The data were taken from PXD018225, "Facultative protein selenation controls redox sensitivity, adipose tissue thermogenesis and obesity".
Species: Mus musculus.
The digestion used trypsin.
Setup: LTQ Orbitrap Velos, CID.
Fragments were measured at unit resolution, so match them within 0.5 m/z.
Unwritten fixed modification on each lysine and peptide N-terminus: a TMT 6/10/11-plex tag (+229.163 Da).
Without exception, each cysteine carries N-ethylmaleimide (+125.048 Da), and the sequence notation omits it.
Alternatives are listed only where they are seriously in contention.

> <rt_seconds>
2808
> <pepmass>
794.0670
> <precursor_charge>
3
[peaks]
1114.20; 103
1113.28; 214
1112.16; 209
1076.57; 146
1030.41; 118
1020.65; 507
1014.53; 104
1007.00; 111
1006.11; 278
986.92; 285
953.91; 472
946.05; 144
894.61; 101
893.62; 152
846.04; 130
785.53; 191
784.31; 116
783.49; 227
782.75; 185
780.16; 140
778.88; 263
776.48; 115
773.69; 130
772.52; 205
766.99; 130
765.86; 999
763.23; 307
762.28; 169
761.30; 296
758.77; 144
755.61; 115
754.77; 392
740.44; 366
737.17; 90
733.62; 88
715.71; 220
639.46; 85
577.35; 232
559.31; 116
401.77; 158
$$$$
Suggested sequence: RDWDNSGPFCGTISNK
Chance of being right: 0.90
Modified residues: only the fixed ones; Formula: C98[13C]8H160N26[15N]2O32S; Calculated monoisotopic mass: 2379.1683 Da; Explained intensity: 13%; From protein: Protein PALS2 (Pals2, Q9JLB0); Organism: Mus musculus; Precursor neutral mass: 2379.179 Da; Residues the ladder does not order: R1-D4, N5-F9, C10-T12, N15-K16
Assignments:
y3+: 577.35
y7+: 1076.57
b4++: 401.77
b12++: 846.04
b14++: 946.05
y3-H2O+: 559.31
b13-H2O++: 893.62